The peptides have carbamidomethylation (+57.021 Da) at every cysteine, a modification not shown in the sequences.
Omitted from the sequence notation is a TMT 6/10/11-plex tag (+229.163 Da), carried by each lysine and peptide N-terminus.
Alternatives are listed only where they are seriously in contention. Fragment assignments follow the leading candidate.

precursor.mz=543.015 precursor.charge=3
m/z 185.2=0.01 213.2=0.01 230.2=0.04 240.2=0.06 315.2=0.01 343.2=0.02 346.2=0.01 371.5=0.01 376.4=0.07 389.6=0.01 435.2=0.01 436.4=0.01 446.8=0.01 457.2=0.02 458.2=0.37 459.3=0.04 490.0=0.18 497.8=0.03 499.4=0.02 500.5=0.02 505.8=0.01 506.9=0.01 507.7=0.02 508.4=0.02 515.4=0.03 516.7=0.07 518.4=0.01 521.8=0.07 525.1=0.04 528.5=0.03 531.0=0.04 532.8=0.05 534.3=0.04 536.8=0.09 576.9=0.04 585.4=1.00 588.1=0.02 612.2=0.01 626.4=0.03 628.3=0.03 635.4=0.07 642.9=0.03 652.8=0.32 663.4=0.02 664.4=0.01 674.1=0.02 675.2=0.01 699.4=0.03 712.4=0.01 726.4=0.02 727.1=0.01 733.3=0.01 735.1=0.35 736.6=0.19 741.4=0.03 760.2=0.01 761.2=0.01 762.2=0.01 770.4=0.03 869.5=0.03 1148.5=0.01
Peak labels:
- 376.4: y1 +K
- 536.8: y8++
- 585.4: y9++ +P
- 642.9: y10++ +D
- 458.2: b2 +LD
- 699.4: b5 +PGS
- 770.4: b6 +A
- 869.5: b7 +V
- 626.4: b10++ +LLR
- 515.4: y2-NH3
- 628.3: y3-NH3
- 459.3: b2 isotope
Putative peptide: LDPGSAVLLRK
Probability: 99%
Elemental formula: C68[13C]8H133N17[15N]2O19
Calculated monoisotopic mass: 1626.0234 Da
Backbone bonds with an ion: 7 of 10
Observed mass: 1626.023 Da
Residues the ladder does not order: G4-S5, L8-R10

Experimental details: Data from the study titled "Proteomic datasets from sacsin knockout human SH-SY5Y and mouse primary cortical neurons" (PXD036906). The sample was taken from Mus musculus. Digestion protease: trypsin. Note that fragmentation was by CID. Low-resolution MS/MS; allow 0.5 m/z on fragment masses.